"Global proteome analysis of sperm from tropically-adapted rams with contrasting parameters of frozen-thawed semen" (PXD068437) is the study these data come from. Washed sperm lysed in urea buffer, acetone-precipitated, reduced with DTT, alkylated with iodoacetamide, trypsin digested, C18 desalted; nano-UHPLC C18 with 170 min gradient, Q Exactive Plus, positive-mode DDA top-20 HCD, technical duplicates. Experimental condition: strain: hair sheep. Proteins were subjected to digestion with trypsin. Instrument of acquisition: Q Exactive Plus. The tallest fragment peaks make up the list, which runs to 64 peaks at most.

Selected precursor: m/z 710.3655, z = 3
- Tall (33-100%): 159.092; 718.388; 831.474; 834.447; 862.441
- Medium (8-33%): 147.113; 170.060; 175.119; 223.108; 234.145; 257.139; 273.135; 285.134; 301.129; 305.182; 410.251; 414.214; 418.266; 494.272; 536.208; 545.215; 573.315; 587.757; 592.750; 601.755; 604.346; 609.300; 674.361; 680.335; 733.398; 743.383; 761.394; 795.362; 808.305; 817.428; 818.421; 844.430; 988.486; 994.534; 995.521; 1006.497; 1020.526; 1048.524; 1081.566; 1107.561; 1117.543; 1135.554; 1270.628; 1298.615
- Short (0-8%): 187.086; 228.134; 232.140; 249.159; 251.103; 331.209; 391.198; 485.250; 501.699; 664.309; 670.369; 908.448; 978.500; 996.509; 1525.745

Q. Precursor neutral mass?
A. A neutral mass of 2128.075 Da follows from (m/z − 1.00728) × 3.

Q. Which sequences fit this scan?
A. RPGVYTSTWSYLNWIASK
Estimated confidence: almost certain

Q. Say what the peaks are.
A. 147.113 (y1), 234.145 (y2), 305.182 (y3), 418.266 (y4), 604.346 (y5), 718.388 (y6), 831.474 (y7), 994.534 (y8), 1081.566 (y9), 410.251 (b4), 573.315 (b5), 674.361 (b6), 761.394 (b7), 862.441 (b8), 1048.524 (b9), 1135.554 (b10), 1298.615 (b11), 1525.745 (b13), 743.383 (b7-H2O), 844.430 (b8-H2O), 1117.543 (b10-H2O), 733.398 (a7), 834.447 (a8), 1020.526 (a9), 1107.561 (a10), 1270.628 (a11), 223.108 (SY-CO internal), 228.134 (LN internal), 251.103 (SY internal), 273.135 (NW-CO internal), 301.129 (NW internal), 391.198 (YLN internal), 414.214 (LNW internal), 485.250 (NWIA internal), 159.092 (imm W)

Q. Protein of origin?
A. Acrosin (ACR, Q9GL10), residues 269 to 286 (other genes whose proteins hold it: 1).

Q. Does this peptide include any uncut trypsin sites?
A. No.

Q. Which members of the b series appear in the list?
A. b4, b5, b6, b7, b8, b9, b10, b11 and b13.